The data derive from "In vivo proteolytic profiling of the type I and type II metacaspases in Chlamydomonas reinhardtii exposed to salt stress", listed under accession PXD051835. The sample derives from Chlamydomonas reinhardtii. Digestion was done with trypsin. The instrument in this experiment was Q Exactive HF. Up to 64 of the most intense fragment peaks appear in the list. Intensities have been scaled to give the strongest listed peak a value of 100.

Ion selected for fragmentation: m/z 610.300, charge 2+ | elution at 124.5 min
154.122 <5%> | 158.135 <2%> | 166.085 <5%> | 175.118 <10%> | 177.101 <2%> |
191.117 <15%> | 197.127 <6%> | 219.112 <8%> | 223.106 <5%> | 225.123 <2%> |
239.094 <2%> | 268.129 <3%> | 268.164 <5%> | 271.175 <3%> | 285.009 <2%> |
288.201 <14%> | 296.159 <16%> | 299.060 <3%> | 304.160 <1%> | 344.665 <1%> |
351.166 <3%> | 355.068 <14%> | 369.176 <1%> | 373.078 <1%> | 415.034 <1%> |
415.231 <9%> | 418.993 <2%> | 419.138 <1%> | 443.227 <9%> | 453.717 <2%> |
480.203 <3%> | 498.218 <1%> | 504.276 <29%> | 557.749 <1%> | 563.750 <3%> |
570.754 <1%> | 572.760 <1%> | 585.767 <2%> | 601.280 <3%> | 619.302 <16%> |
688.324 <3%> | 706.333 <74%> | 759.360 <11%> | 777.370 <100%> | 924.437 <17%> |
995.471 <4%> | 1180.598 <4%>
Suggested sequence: [Gln->pyro-Glu]-QIAFASDSELR (0.99)
Elemental formula: C53H82N14O19
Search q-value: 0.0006
Taxon: Chlamydomonas reinhardtii
Residues whose order the peaks leave open: Q1-I2, S8-E9
Explained peaks:
175.12 → y1
191.12 → int AF-CO
197.13 → a2
219.11 → int AF
225.12 → b2
268.16 → a3
271.18 → y2-NH3
288.20 → y2
296.16 → b3
344.67 → y6-H2O 2+
415.23 → a4
419.14 → int SDSE
443.23 → b4
453.72 → y8-H2O 2+
504.28 → y4
619.30 → y5
688.32 → y6-H2O
706.33 → y6
759.36 → y7-H2O
777.37 → y7
924.44 → y8
995.47 → y9